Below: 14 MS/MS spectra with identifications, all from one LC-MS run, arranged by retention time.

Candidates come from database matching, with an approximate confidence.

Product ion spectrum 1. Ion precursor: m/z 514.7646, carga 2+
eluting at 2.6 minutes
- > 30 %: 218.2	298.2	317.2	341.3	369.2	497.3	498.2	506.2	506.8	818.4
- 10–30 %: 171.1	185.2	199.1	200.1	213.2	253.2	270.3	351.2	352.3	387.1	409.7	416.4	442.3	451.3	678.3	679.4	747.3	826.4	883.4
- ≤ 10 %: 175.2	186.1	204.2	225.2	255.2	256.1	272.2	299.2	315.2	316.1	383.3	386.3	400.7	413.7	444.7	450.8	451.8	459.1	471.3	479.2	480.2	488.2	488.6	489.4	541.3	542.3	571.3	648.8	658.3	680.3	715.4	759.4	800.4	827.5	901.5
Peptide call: GTRPEHFGK
How sure: 90%
Molecular formula: C45H69N15O13
Theoretical neutral mass: 1027.5199 Da
Peak labels: 204.2 -> y2, 298.2 -> b3-NH3, 315.2 -> b3, 351.2 -> y3, 471.3 -> y4-NH3, 488.2 -> y4, 506.2 -> precursor-H2O++, 541.3 -> b5, 678.3 -> b6

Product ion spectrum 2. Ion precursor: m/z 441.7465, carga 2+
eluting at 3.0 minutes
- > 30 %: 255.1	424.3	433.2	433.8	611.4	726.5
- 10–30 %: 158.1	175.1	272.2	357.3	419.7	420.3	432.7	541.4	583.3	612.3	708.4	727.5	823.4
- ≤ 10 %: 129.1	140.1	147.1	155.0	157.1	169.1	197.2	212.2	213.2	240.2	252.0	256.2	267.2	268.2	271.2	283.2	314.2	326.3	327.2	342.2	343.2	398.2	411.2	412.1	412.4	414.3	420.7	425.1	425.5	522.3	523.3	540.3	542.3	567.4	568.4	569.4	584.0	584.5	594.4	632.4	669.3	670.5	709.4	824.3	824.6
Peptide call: RGGAPTAPR
How sure: 99%
Molecular formula: C36H63N15O11
Theoretical neutral mass: 881.4831 Da
Peak labels: 129.1 -> a1, 157.1 -> y1-H2O, 158.1 -> y1-NH3, 175.1 -> y1, 197.2 -> b2-NH3, 255.1 -> y2-NH3, 271.2 -> b3, 272.2 -> y2, 314.2 -> a4, 342.2 -> b4, 343.2 -> y3, 432.7 -> precursor-H2O++, 522.3 -> b6-H2O, 540.3 -> b6, 541.4 -> y5, 542.3 -> y5 isotope, 583.3 -> a7, 594.4 -> y6-H2O or b7-NH3, 611.4 -> b7, 612.3 -> y6, 669.3 -> y7, 708.4 -> b8, 726.5 -> y8, 727.5 -> y8 isotope

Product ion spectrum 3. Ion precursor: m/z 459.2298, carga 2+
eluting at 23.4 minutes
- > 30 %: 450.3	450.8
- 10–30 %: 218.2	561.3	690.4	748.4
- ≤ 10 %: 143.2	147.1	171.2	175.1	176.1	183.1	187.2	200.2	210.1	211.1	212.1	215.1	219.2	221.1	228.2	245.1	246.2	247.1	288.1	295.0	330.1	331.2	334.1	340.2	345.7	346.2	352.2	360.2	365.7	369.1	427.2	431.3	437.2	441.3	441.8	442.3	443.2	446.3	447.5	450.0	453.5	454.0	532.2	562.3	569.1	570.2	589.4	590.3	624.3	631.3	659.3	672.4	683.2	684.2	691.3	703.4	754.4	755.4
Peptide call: QVEDDIAK
How sure: 99%
Molecular formula: C38H64N10O16
Theoretical neutral mass: 916.4502 Da
Peak labels: 147.1 -> y1, 211.1 -> b2-NH3, 218.2 -> y2, 228.2 -> b2, 331.2 -> y3, 340.2 -> b3-NH3, 446.3 -> y4, 450.3 -> precursor-H2O++, 561.3 -> y5, 562.3 -> y5 isotope, 570.2 -> b5-NH3, 690.4 -> y6, 691.3 -> y6 isotope, 754.4 -> b7-NH3, 755.4 -> b7-NH3 isotope

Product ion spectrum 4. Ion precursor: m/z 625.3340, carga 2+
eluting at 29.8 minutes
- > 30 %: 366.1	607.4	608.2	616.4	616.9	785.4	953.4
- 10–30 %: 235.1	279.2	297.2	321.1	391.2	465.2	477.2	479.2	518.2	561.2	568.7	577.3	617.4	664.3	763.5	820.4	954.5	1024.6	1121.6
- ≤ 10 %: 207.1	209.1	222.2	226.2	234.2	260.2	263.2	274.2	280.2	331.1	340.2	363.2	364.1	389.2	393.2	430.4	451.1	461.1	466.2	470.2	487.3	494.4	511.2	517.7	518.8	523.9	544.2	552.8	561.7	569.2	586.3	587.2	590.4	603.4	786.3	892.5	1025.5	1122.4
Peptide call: KPAPAPGSNPWK
How sure: 99%
Molecular formula: C58H88N16O15
Theoretical neutral mass: 1248.6615 Da
Peak labels: 209.1 -> b2-NH3, 226.2 -> b2, 279.2 -> b3-H2O, 297.2 -> b3, 393.2 -> y7++, 430.4 -> y3, 465.2 -> b5, 477.2 -> y9++, 561.2 -> y11++, 616.4 -> precursor-H2O++, 785.4 -> y7, 786.3 -> y7 isotope, 820.4 -> b9, 953.4 -> y9, 954.5 -> y9 isotope, 1024.6 -> y10, 1025.5 -> y10 isotope, 1121.6 -> y11, 1122.4 -> y11 isotope

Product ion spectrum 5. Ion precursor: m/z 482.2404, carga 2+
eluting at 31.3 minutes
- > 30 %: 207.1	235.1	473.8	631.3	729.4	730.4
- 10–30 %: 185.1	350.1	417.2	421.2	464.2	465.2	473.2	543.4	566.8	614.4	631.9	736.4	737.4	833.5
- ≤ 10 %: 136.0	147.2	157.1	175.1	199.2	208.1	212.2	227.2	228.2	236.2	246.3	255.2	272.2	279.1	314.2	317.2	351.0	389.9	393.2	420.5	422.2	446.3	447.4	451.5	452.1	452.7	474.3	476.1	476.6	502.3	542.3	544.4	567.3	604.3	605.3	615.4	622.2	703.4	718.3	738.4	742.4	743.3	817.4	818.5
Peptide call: AYDAPEAVK
How sure: 99%
Molecular formula: C43H66N10O15
Theoretical neutral mass: 962.4709 Da
Peak labels: 136.0 -> imm(Y), 147.2 -> y1, 207.1 -> a2, 235.1 -> b2, 246.3 -> y2, 272.2 -> y5++, 317.2 -> y3, 350.1 -> b3, 351.0 -> b3 isotope, 393.2 -> a4, 421.2 -> b4, 422.2 -> b4 isotope, 446.3 -> y4, 473.2 -> precursor-H2O++, 543.4 -> y5, 544.4 -> y5 isotope, 614.4 -> y6, 615.4 -> y6 isotope, 718.3 -> b7, 729.4 -> y7, 730.4 -> y7 isotope, 817.4 -> b8

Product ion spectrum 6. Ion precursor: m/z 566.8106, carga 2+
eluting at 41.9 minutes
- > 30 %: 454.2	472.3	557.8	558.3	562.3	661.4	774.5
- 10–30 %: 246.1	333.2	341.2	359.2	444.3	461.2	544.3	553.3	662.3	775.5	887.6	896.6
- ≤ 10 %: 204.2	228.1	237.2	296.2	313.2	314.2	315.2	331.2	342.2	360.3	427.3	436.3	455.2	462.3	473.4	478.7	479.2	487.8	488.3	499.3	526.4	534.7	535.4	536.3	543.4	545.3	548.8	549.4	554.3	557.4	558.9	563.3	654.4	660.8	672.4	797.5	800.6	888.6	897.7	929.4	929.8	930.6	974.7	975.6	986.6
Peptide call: TGSLLVTQEGK
How sure: 99%
Molecular formula: C48H85N13O18
Theoretical neutral mass: 1131.6136 Da
Peak labels: 204.2 -> y2, 228.1 -> b3-H2O, 246.1 -> b3, 315.2 -> y3-H2O, 333.2 -> y3, 341.2 -> b4-H2O, 359.2 -> b4, 360.3 -> b4 isotope, 454.2 -> b5-H2O, 455.2 -> b5-H2O isotope, 461.2 -> y4, 462.3 -> y4 isotope, 472.3 -> b5, 473.4 -> b5 isotope, 487.8 -> y9++, 543.4 -> a6, 544.3 -> y5-H2O, 553.3 -> b6-H2O, 554.3 -> b6-H2O isotope, 557.8 -> precursor-H2O++, 562.3 -> y5, 563.3 -> y5 isotope, 654.4 -> b7-H2O, 661.4 -> y6, 662.3 -> y6 isotope, 672.4 -> b7, 774.5 -> y7, 775.5 -> y7 isotope, 800.6 -> b8, 887.6 -> y8, 888.6 -> y8 isotope, 929.4 -> b9, 974.7 -> y9, 975.6 -> y9 isotope, 986.6 -> b10

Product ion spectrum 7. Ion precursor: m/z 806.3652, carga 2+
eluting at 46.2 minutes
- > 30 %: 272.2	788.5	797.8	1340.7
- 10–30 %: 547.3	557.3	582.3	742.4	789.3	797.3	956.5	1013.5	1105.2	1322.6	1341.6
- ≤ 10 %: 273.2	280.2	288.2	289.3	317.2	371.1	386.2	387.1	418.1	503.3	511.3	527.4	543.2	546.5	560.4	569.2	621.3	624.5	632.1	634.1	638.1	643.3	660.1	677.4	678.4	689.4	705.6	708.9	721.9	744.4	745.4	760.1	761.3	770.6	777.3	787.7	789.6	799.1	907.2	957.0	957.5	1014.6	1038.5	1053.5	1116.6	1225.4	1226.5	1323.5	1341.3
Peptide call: QGGGGGGGAGPGGGMGIDPR
How sure: 90%
Molecular formula: C63H102N24O24S
Theoretical neutral mass: 1610.7220 Da
Peak labels: 272.2 -> y2, 386.2 -> a6, 387.1 -> y3, 511.3 -> b8-NH3, 557.3 -> y5, 582.3 -> b9-NH3, 742.4 -> y19++, 745.4 -> y7, 797.3 -> precursor-H2O++, 956.5 -> y10, 1013.5 -> y11, 1014.6 -> y11 isotope, 1038.5 -> b15-NH3, 1225.4 -> b17, 1226.5 -> b17 isotope, 1322.6 -> b18-H2O, 1340.7 -> b18

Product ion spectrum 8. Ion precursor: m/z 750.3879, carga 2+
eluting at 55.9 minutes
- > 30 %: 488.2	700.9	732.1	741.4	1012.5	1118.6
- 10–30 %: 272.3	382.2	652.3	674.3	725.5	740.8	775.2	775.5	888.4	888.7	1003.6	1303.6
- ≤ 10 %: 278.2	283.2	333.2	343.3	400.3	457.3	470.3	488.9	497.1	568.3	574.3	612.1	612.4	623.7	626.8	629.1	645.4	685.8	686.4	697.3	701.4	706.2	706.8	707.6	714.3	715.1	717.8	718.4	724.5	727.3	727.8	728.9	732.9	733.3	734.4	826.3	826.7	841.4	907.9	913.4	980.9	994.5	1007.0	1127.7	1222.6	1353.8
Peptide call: VPGKDDITGEPLMK
How sure: 99%
Molecular formula: C65H110N16O22S
Theoretical neutral mass: 1498.7701 Da
Peak labels: 278.2 -> y2, 382.2 -> b4, 470.3 -> y4-H2O, 488.2 -> y4, 497.1 -> b5, 612.4 -> b6, 652.3 -> y12++, 674.3 -> y6, 697.3 -> a7, 700.9 -> y13++, 725.5 -> b7, 741.4 -> precursor-H2O++, 775.5 -> y7, 826.3 -> b8, 888.4 -> y8, 994.5 -> b10-H2O, 1003.6 -> y9, 1012.5 -> b10, 1118.6 -> y10, 1222.6 -> b12, 1303.6 -> y12, 1353.8 -> b13

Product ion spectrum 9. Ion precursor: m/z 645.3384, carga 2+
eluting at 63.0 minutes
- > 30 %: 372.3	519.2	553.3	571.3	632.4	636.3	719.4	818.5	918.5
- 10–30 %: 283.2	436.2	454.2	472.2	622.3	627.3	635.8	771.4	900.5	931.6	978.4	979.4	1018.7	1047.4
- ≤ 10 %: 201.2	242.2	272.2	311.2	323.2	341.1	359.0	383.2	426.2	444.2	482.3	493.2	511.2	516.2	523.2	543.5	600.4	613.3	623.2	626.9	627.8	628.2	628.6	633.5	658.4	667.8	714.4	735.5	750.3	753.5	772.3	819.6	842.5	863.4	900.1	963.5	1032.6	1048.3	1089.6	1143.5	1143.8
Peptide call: EAASLVSLM(+15.99)PGAK
How sure: 99%
Molecular formula: C55H96N14O19S
Theoretical neutral mass: 1288.6697 Da
Peak labels: 272.2 -> b3, 341.1 -> b4-H2O, 359.0 -> b4, 372.3 -> y4, 444.2 -> a5, 454.2 -> b5-H2O, 472.2 -> b5, 519.2 -> y5, 553.3 -> b6-H2O, 571.3 -> b6, 632.4 -> y6, 633.5 -> y6 isotope, 636.3 -> precursor-H2O++, 658.4 -> b7, 719.4 -> y7, 753.5 -> b8-H2O, 771.4 -> b8, 772.3 -> b8 isotope, 818.5 -> y8, 819.6 -> y8 isotope, 900.5 -> b9-H2O, 918.5 -> b9, 931.6 -> y9, 1018.7 -> y10, 1089.6 -> y11

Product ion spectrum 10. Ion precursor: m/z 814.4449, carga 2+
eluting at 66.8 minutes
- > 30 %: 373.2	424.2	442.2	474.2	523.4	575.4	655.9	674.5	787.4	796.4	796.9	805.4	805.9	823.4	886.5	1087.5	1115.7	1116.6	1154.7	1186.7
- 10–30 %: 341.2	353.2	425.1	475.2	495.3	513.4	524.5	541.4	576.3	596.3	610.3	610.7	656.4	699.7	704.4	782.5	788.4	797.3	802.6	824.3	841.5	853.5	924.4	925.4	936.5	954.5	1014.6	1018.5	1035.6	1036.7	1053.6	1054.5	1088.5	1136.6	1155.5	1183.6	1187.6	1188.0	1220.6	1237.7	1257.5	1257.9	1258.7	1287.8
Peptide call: EQIAATQVIVTTPEK
How sure: 99%
Molecular formula: C71H122N18O25
Theoretical neutral mass: 1626.8829 Da
Peak labels: 353.2 -> b3-H2O, 373.2 -> y3, 424.2 -> b4-H2O, 425.1 -> b4-H2O isotope, 442.2 -> b4, 474.2 -> y4, 475.2 -> y4 isotope, 495.3 -> b5-H2O, 513.4 -> b5, 575.4 -> y5, 576.3 -> y5 isotope, 596.3 -> b6-H2O, 656.4 -> y6-H2O, 674.5 -> y6, 787.4 -> y7, 788.4 -> y7 isotope, 805.4 -> precursor-H2O++, 823.4 -> b8-H2O, 824.3 -> b8-H2O isotope, 841.5 -> b8, 886.5 -> y8, 936.5 -> b9-H2O, 954.5 -> b9, 1014.6 -> y9, 1035.6 -> b10-H2O, 1036.7 -> b10-H2O isotope, 1053.6 -> b10, 1054.5 -> b10 isotope, 1115.7 -> y10, 1116.6 -> y10 isotope, 1136.6 -> b11-H2O, 1154.7 -> b11, 1155.5 -> b11 isotope, 1186.7 -> y11, 1187.6 -> y11 isotope, 1237.7 -> b12-H2O

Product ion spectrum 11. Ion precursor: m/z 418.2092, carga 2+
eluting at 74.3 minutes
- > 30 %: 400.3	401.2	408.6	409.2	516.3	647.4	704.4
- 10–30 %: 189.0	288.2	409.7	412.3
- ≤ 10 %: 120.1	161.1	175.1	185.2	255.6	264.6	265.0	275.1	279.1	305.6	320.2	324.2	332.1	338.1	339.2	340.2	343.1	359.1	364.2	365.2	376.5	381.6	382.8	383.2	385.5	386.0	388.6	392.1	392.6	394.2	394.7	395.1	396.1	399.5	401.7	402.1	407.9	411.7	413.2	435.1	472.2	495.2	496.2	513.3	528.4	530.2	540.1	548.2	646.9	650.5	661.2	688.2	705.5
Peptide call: MGMDLLR
How sure: 99%
Molecular formula: C34H62N10O10S2
Theoretical neutral mass: 834.4092 Da
Peak labels: 161.1 -> a2, 175.1 -> y1, 189.0 -> b2, 288.2 -> y2, 320.2 -> b3, 383.2 -> y3-H2O, 401.2 -> y3, 409.2 -> precursor-H2O++, 435.1 -> b4, 516.3 -> y4, 530.2 -> b5-H2O, 548.2 -> b5, 647.4 -> y5, 661.2 -> b6, 704.4 -> y6, 705.5 -> y6 isotope

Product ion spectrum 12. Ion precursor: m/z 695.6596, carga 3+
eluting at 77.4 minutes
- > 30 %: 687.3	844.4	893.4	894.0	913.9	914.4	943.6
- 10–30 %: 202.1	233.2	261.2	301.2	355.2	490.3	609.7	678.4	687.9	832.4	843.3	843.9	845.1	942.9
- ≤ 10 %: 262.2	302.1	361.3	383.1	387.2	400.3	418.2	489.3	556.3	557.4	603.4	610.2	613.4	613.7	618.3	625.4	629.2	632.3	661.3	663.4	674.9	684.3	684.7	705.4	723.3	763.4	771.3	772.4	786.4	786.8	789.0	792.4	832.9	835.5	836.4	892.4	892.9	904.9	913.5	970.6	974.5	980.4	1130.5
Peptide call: SNVVDDMVNSNSIM(+15.99)YKPR
How sure: 85%
Molecular formula: C86H141N25O31S2
Theoretical neutral mass: 2083.9667 Da
Peak labels: 202.1 -> b2, 301.2 -> b3, 400.3 -> y3 or b4, 556.3 -> y9++, 832.4 -> a8, 893.4 -> y15++, 942.9 -> y16++, 974.5 -> b9

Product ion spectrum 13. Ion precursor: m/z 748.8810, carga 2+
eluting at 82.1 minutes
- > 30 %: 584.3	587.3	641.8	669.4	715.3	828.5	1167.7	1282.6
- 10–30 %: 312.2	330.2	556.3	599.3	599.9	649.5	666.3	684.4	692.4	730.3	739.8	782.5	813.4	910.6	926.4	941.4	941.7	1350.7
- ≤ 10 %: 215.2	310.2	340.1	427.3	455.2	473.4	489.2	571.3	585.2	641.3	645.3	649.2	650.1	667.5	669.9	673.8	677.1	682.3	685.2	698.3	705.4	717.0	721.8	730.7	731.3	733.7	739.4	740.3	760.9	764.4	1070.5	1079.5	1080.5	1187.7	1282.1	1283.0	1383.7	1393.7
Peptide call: ITDPEIIQNYYK
How sure: 99%
Molecular formula: C69H105N15O22
Theoretical neutral mass: 1495.7559 Da
Peak labels: 215.2 -> b2, 310.2 -> y2, 312.2 -> b3-H2O, 330.2 -> b3, 427.3 -> b4, 455.2 -> y3-H2O, 473.4 -> y3, 556.3 -> b5, 584.3 -> y9++, 587.3 -> y4, 641.8 -> y10++, 669.4 -> b6, 692.4 -> y11++, 698.3 -> y5-NH3, 715.3 -> y5, 739.8 -> precursor-H2O++, 764.4 -> b7-H2O, 782.5 -> b7, 828.5 -> y6, 910.6 -> b8, 941.4 -> y7, 1070.5 -> y8, 1167.7 -> y9, 1187.7 -> b10, 1282.6 -> y10, 1350.7 -> b11, 1383.7 -> y11

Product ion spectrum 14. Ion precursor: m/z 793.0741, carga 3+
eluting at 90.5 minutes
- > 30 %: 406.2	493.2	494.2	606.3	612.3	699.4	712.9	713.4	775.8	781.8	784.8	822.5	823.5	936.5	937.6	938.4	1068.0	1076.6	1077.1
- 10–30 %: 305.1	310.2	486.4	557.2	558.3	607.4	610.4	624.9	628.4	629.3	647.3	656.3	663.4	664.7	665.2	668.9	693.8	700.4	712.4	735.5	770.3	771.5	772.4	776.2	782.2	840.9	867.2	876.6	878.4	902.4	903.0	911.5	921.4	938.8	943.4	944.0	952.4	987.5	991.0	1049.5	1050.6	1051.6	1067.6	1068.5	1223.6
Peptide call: IITASAAAANSAANTLNSELSTSAK
How sure: 99%
Molecular formula: C98H169N29O39
Theoretical neutral mass: 2376.2132 Da
Peak labels: 305.1 -> y3, 310.2 -> b3-H2O, 406.2 -> y4, 486.4 -> b5, 493.2 -> y5, 557.2 -> b6 or b13++, 606.3 -> y6, 607.4 -> y6 isotope, 610.4 -> b7-H2O, 628.4 -> b7, 665.2 -> b15++, 699.4 -> b8, 700.4 -> b8 isotope, 735.5 -> y7, 770.3 -> b9, 822.5 -> y8, 936.5 -> y9, 1049.5 -> y10

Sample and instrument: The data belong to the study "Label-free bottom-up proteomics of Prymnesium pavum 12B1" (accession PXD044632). Sampled organism(s): Prymnesium parvum. Sample conditions: strain: 12B1; material: lyophilized cell pellet; extract: tryptic peptides (urea/SDS lysate). The protein sample was treated with trypsin for digestion. MS2 spectra: CID, acquired on Orbitrap Fusion. Fragments were measured at unit resolution, so match them within 0.5 m/z.